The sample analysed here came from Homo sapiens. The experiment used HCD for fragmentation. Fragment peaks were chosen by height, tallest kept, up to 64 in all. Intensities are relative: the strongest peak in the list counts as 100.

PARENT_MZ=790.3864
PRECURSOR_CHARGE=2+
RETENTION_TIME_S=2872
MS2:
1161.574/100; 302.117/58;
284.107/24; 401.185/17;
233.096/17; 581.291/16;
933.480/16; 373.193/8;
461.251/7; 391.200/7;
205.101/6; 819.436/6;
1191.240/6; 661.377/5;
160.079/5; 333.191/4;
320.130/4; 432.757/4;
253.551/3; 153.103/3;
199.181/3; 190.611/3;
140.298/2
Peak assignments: 205.101: a2, 233.096: b2, 302.117: b3-H2O, 320.130: b3, 333.191: y2, 401.185: b4-H2O, 461.251: y3, 581.291: y10 2+, 819.436: y7, 933.480: y8, 1161.574: y10
Peptide call: MTSVPMNGTSIQWK (confident, 99%)
Calculated monoisotopic mass: 1578.7534 Da
Matched intensity: 77%
Observed mass: 1578.758 Da
Residues the ladder does not order: M1-T2, P5-M6, G8-I11, W13-K14